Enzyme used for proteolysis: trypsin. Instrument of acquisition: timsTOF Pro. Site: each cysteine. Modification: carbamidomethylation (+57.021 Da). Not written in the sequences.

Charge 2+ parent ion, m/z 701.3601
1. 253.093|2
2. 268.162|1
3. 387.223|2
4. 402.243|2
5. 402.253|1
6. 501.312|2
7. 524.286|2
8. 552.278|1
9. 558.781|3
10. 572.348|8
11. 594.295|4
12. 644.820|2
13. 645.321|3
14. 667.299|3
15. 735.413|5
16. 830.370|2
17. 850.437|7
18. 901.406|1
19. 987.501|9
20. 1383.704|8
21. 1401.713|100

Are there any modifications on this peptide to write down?
No.

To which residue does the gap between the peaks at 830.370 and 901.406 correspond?
Gap of 71.036 observed, consistent with residue mass 71.037 for alanine (A).

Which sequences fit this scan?
LTAEHDYAVNLR
ID confidence: almost certain

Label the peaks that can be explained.
268.162: b_3-H2O; 402.243: y_3; 501.312: y_4; 524.286: a_5; 552.278: b_5; 558.781: y_9++; 572.348: y_5; 594.295: y_10++; 644.820: y_11++; 645.321: y_11++ 13C; 667.299: b_6; 735.413: y_6; 830.370: b_7; 850.437: y_7; 901.406: b_8; 987.501: y_8; 1401.713: prec